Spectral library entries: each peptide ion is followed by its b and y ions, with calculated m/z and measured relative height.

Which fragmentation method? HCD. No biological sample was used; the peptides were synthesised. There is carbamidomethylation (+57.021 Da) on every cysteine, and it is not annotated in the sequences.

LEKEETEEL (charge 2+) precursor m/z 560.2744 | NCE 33
132.10	58	y1
243.13	100	b2
261.14	9	y2
365.68	3	b6++
371.23	4	b3
390.19	2	y3
430.21	4	b7++
491.23	1	y4
494.73	1	b8++
500.27	15	b4
629.31	18	b5
730.36	14	b6
859.40	33	b7
877.41	25	y7
988.45	19	b8
1006.46	12	y8

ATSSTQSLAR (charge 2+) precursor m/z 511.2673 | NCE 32
173.09	30	b2
175.12	23	y1
246.16	13	y2
338.19	4	y6++
359.24	6	y3
446.27	38	y4
574.33	49	y5
675.38	66	y6
762.41	53	y7
849.44	100	y8
950.49	5	y9

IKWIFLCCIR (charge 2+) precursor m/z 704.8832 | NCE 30
175.12	10	y1
242.19	19	b2
428.27	10	b3
584.29	10	y8++
648.34	17	y9++
868.42	61	y6
981.50	45	y7
1167.58	100	y8